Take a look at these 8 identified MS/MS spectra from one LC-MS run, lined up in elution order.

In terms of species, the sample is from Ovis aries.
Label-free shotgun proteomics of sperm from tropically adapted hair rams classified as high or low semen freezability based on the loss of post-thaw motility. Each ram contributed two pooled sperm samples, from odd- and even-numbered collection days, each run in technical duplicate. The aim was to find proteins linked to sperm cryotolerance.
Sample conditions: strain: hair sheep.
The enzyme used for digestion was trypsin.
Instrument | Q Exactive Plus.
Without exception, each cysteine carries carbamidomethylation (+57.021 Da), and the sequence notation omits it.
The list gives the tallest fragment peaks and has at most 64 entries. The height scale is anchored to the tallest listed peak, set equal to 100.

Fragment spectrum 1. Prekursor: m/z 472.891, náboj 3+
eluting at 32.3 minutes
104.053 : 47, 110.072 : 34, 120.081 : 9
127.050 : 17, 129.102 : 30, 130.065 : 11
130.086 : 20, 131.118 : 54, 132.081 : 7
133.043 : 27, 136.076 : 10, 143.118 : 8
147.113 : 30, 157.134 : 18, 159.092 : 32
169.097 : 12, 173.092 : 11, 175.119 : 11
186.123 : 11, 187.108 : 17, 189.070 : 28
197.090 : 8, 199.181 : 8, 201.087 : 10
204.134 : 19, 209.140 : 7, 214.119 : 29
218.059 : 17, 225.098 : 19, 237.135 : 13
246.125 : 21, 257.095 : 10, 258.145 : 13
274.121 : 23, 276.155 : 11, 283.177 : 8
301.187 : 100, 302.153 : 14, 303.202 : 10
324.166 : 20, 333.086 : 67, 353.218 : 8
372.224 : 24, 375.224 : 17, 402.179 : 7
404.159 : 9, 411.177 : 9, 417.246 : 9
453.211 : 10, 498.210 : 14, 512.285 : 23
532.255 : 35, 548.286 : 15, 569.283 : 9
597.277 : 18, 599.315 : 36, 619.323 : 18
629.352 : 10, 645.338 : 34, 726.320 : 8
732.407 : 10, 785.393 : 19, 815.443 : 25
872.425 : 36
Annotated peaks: 333.086 -> internal CGD | 872.425 -> y7 | 599.315 -> y5 | 110.072 -> imm H | 159.092 -> imm W | 129.102 -> y1-H2O | 147.113 -> y1 | 133.043 -> imm C(cam) | 512.285 -> y4 | 274.121 -> b2 | 246.125 -> a2 | 130.086 -> y1-NH3 | 324.166 -> internal SHV | 785.393 -> y6 | 375.224 -> y3 | 498.210 -> internal SWSH | 258.145 -> y2-H2O | 276.155 -> y2 | 453.211 -> internal SHVE | 411.177 -> internal WSH
Proposed peptide: LCGDVSWSHVEK (99%)
Explained intensity: 39%
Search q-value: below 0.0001
Protein match: Insulin like 6 (INSL6, A0AC11B8L6)
Precursor neutral mass: 1415.651 Da
Likely also present: MGIICAPGK [z=2] - 189.070 -> b2 | 204.134 -> y2 | 301.187 -> y3 | 302.153 -> b3 | 372.224 -> y4 | 532.255 -> y5 | 645.338 -> y6 | 815.443 -> y8

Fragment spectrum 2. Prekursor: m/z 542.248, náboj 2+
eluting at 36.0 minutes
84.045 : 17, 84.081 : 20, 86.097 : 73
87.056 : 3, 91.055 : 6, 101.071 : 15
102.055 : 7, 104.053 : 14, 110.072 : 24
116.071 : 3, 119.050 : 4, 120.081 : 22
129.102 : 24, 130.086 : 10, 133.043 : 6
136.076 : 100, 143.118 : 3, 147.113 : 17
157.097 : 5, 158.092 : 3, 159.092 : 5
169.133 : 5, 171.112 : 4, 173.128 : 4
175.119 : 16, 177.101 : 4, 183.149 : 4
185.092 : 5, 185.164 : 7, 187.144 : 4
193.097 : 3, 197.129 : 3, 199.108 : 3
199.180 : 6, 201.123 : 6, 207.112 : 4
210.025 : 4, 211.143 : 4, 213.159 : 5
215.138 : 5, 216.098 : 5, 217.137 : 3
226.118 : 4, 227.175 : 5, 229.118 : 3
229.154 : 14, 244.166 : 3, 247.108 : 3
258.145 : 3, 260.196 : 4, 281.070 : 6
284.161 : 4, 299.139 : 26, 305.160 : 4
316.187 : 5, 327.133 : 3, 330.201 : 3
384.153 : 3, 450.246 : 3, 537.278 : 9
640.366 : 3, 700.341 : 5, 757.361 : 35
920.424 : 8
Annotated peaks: 136.076 -> imm Y | 757.361 -> y7 | 299.139 -> a2 | 120.081 -> imm F | 175.119 -> y1 | 537.278 -> y5 | 920.424 -> y8 | 700.341 -> y6 | 216.098 -> internal SGA | 305.160 -> y2-NH3 | 327.133 -> b2 | 158.092 -> y1-NH3 | 450.246 -> y4 | 384.153 -> b3
Proposed peptide: YYGYSGAFR (99%)
Explained intensity: 38%
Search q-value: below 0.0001
Precursor neutral mass: 1082.481 Da

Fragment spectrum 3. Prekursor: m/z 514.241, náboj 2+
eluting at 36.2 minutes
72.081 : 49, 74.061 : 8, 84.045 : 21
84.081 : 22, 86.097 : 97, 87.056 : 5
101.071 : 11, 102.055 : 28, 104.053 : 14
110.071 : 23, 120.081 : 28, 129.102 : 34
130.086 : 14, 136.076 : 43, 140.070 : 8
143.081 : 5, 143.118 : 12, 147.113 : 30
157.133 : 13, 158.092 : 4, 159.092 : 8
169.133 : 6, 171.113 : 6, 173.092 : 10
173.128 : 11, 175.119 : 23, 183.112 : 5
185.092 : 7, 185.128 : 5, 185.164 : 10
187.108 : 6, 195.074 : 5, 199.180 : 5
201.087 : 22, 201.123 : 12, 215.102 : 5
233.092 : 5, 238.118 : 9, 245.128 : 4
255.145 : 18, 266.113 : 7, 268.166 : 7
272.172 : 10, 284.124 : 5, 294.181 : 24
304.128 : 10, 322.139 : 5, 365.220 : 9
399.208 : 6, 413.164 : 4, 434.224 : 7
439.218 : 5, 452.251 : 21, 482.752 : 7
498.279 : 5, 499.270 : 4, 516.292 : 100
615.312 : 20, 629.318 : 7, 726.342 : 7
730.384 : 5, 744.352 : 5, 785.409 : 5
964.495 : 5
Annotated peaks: 136.076 -> imm Y | 129.102 -> y1-H2O | 147.113 -> y1 | 120.081 -> imm F | 102.055 -> imm E | 294.181 -> y2 | 84.081 -> imm K-NH3 | 84.045 -> a1 | 452.251 -> y4 | 615.312 -> y5 | 130.086 -> y1-NH3 | 101.071 -> imm Q | 304.128 -> internal YSA-H2O | 365.220 -> y3 | 74.061 -> imm T | 266.113 -> b3-H2O | 185.092 -> a2 | 726.342 -> y6-H2O | 744.352 -> y6 | 195.074 -> b2-H2O | 322.139 -> internal YSA | 284.124 -> b3 | 413.164 -> b4
Proposed peptide: [-17.0265]-QTAEYSAFK (99%)
Explained intensity: 39%
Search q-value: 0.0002
Protein match: Outer dense fiber of sperm tails 2 (ODF2, A0AC11E7G9)
Precursor neutral mass: 1026.467 Da

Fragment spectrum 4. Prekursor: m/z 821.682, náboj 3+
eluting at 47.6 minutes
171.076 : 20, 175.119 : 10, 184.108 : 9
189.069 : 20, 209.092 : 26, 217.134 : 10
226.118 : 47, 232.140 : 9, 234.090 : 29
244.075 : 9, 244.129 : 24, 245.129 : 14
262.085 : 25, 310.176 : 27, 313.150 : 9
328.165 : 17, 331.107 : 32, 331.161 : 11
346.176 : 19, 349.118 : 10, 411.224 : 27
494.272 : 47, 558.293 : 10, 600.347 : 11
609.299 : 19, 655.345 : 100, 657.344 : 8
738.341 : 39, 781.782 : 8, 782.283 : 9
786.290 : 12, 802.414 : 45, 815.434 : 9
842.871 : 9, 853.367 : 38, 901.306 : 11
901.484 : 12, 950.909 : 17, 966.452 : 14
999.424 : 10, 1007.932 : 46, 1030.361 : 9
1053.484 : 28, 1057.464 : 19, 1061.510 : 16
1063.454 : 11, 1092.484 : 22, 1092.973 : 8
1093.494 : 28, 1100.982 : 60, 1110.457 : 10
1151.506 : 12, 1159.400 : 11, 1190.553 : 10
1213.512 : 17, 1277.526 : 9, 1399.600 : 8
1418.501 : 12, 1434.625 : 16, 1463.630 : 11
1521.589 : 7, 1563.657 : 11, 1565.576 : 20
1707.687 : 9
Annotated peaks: 655.345 -> y5 | 226.118 -> b2-H2O | 802.414 -> y6 | 411.224 -> y3 | 310.176 -> y2 | 244.129 -> b2 | 346.176 -> internal PFT | 328.165 -> internal PFT-H2O | 1434.625 -> y11 | 1061.510 -> y8 | 901.484 -> y7 | 1563.657 -> y12 | 331.161 -> b3 | 1190.553 -> y9 | 558.293 -> y4 | 1110.457 -> y18 2+ | 313.150 -> b3-H2O | 782.283 -> b13 2+ isotope | 781.782 -> b13 2+
Proposed peptide: DKSSEESHEDEECVFPFTYK (99%)
Explained intensity: 34%
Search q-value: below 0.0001
Protein match: Binder of sperm 1 (rsvp14, B7VBV2)
Precursor neutral mass: 2462.024 Da
Likely also present: CTSVNSEREWCSLDEDYVGR [z=3] - 175.119 -> y1 | 232.140 -> y2 | 262.085 -> b2 | 349.118 -> b3 | 494.272 -> y4 | 609.299 -> y5 | 738.341 -> y6 | 853.367 -> y7 | 966.452 -> y8 | 1053.484 -> y9 | 1213.512 -> y10 | 1399.600 -> y11

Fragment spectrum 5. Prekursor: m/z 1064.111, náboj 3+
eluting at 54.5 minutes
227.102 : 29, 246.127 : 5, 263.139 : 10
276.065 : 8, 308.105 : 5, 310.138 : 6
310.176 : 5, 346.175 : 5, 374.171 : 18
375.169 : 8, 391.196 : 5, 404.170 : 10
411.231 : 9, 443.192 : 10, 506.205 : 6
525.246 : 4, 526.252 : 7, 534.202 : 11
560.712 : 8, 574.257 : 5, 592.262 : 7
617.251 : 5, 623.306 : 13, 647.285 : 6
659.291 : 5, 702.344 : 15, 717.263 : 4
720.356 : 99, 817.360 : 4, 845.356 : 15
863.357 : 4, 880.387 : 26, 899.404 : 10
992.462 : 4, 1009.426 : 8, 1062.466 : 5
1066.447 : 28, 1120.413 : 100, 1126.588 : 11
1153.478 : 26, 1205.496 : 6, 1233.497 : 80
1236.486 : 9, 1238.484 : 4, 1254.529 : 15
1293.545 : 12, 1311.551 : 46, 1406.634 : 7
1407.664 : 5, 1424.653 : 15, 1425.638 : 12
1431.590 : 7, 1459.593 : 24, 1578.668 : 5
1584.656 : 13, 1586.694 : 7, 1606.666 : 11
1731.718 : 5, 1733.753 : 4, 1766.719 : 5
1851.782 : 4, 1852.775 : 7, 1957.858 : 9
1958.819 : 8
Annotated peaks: 1120.413 -> b10 | 720.356 -> y6 | 1233.497 -> b11 | 1311.551 -> y12 | 227.102 -> internal PE | 1066.447 -> y9 | 1153.478 -> y10 | 880.387 -> y7 | 1459.593 -> b13 | 374.171 -> internal PEF | 1424.653 -> y13 | 845.356 -> b8 | 702.344 -> y6-H2O | 1254.529 -> y11 | 623.306 -> y5 | 1584.656 -> y14 | 1293.545 -> y12-H2O | 1606.666 -> b14 | 534.202 -> internal PEFC | 404.170 -> b3 | 560.712 -> b10 2+ | 276.065 -> internal CD | 1009.426 -> y8 | 1406.634 -> y13-H2O | 1431.590 -> a13 | 526.252 -> y4 | 647.285 -> internal PEFCL | 1205.496 -> a11 | 310.138 -> internal PPD | 659.291 -> b6 | 310.176 -> y2 | 308.105 -> internal FC | 617.251 -> b11 2+ | 1731.718 -> y15 | 1578.668 -> a14 | 863.357 -> y7-NH3 | 817.360 -> a8
Proposed peptide: SCRPASGECDLPEFCLGTSGECPPDTYK (99%)
Explained intensity: 80%
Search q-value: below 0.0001
Precursor neutral mass: 3189.311 Da

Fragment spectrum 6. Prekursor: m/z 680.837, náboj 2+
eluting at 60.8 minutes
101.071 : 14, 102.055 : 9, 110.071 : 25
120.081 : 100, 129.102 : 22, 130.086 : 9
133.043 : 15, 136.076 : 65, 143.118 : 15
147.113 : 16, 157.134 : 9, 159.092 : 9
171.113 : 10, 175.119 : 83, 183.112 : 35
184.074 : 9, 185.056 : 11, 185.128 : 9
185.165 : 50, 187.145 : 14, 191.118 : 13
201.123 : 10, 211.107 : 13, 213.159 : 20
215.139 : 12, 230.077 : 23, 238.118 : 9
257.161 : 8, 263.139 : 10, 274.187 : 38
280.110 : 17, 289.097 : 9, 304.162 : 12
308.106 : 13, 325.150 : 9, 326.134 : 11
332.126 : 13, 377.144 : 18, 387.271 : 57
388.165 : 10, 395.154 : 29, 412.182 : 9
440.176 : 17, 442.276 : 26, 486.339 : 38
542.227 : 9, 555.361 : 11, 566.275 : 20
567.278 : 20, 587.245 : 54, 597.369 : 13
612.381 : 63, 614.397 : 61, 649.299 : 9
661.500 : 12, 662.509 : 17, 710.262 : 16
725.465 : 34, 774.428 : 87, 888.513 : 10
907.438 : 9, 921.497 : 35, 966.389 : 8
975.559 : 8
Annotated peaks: 120.081 -> imm F | 774.428 -> y6 | 175.119 -> y1 | 614.397 -> y5 | 387.271 -> y3 | 587.245 -> b5 | 185.165 -> internal VI-CO | 274.187 -> y2 | 486.339 -> y4 | 183.112 -> a2 | 921.497 -> y7 | 230.077 -> internal DN | 213.159 -> internal VI | 567.278 -> y9-NH3 2+ | 377.144 -> internal DNF | 280.110 -> internal FC-CO | 440.176 -> b4 | 133.043 -> imm C(cam) | 101.071 -> imm Q | 308.106 -> internal FC | 211.107 -> b2 | 597.369 -> y5-NH3 | 326.134 -> b3 | 388.165 -> internal CQV | 412.182 -> a4 | 289.097 -> internal CQ | 257.161 -> y2-NH3
Proposed peptide: [-17.0265]-QVDNFCQVIVR (99%)
Explained intensity: 59%
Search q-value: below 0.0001
Precursor neutral mass: 1359.659 Da

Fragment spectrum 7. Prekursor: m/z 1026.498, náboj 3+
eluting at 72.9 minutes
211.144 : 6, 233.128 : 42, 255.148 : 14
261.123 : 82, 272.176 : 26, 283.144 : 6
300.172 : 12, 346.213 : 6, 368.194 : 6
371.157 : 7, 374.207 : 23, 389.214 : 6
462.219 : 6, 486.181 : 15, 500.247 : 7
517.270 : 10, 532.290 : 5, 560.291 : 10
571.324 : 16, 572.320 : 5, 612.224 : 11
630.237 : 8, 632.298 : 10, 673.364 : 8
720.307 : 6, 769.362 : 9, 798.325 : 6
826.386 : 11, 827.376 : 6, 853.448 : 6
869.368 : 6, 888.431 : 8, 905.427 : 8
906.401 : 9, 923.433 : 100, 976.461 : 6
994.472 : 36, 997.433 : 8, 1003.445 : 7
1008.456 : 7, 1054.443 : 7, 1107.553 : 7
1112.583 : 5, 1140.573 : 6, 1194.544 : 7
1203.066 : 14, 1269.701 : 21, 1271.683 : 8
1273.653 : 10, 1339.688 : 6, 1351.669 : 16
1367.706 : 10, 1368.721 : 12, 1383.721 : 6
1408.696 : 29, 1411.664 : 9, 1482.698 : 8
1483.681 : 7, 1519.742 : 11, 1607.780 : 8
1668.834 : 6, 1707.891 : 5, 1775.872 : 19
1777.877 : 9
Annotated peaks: 923.433 -> y9 | 261.123 -> internal PY | 233.128 -> internal PY-CO | 994.472 -> y10 | 1408.696 -> y14 | 272.176 -> a2 | 374.207 -> internal LPY | 1775.872 -> y18 | 1351.669 -> y13 | 486.181 -> internal PSGED | 1203.066 -> y25 2+ | 300.172 -> b2 | 826.386 -> y8 | 1519.742 -> y15-NH3 | 517.270 -> y5 | 560.291 -> b4 | 632.298 -> y6 | 769.362 -> y7 | 906.401 -> y9-NH3 | 905.427 -> y9-H2O | 888.431 -> y18 2+ | 673.364 -> b5 | 1607.780 -> y16 | 1194.544 -> y25-NH3 2+ | 1107.553 -> y11 | 371.157 -> internal PSGE | 500.247 -> y5-NH3 | 462.219 -> y9 2+ | 368.194 -> internal PAAQ | 976.461 -> y10-H2O | 389.214 -> y4 | 211.144 -> internal LP | 532.290 -> a4
Proposed peptide: WLPYIPSGEDGSPAAQGPFLAPGHDQGQGK (99%)
Explained intensity: 70%
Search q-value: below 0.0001
Precursor neutral mass: 3076.472 Da

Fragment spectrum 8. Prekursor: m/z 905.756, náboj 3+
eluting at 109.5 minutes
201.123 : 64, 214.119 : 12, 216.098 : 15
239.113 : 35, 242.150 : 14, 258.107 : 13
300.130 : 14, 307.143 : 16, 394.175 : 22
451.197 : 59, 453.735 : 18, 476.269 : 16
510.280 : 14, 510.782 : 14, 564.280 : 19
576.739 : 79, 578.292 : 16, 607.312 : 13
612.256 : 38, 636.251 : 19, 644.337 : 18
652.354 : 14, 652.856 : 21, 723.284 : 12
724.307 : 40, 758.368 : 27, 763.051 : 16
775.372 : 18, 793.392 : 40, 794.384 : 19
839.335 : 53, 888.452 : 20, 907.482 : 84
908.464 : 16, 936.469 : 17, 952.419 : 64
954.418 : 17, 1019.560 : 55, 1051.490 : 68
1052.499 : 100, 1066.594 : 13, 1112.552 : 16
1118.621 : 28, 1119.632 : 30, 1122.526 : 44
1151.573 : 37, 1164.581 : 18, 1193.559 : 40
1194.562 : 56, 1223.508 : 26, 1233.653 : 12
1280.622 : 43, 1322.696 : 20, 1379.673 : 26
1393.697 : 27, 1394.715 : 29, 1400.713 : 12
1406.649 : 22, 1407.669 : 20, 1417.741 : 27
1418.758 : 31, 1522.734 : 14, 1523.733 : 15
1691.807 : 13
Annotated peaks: 576.739 -> b10 2+ | 1051.490 -> y9 | 612.256 -> b11 2+ | 1223.508 -> b11 | 1379.673 -> y12 | 636.251 -> b5 | 1164.581 -> y10 | 936.469 -> y8 | 476.269 -> y4 | 607.312 -> y5 | 723.284 -> b6
Proposed peptide: [-17.0265]-QYSHHSSVQDAISQLDSELMDITK (90%)
Explained intensity: 18%
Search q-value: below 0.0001
Precursor neutral mass: 2714.246 Da